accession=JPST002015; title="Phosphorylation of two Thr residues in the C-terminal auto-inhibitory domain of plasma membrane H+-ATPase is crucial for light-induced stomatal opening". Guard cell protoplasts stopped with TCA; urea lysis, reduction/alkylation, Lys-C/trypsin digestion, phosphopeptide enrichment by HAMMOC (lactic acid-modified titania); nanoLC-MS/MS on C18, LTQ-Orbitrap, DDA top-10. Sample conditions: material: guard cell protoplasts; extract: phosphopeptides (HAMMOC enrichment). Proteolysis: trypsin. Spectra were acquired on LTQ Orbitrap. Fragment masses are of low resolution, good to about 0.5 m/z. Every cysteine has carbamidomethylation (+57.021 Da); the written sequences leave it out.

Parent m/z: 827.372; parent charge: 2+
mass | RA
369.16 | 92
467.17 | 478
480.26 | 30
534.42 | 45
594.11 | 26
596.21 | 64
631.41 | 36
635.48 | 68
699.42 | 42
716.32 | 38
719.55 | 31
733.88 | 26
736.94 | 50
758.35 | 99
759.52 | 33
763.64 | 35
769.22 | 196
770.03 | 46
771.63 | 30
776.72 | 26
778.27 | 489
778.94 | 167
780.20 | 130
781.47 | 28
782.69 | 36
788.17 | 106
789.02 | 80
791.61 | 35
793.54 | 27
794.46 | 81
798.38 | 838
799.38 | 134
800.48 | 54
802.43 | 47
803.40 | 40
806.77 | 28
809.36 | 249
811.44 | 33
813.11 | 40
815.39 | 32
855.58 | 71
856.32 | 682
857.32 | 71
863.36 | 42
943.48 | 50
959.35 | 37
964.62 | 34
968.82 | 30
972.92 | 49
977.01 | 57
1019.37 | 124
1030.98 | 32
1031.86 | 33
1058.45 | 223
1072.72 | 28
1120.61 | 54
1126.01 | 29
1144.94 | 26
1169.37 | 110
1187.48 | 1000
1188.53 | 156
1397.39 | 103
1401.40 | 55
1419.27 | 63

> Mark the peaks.
m/z 467.17: y4
m/z 596.21: y5 +E
m/z 856.32: y7 +PY
m/z 1019.37: y8 +Y
m/z 798.38: b6
m/z 1058.45: b8 +PY
m/z 1187.48: b9 +E
m/z 369.16: y4-H3PO4
m/z 758.35: y7-H3PO4
m/z 780.20: b6-H2O
m/z 1169.37: b9-H2O
m/z 733.88: b12-H3PO4^2
m/z 778.27: prec-H3PO4^2
m/z 759.52: y7-H3PO4 isotope
m/z 799.38: b6 isotope
m/z 857.32: y7 isotope
m/z 1188.53: b9 isotope

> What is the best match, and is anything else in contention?
HPWLTYPYEPIS[Phospho]A
Estimated confidence: 99%
Close rivals: none

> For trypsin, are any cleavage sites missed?
The peptide contains none.

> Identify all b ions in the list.
b6, b8 and b9.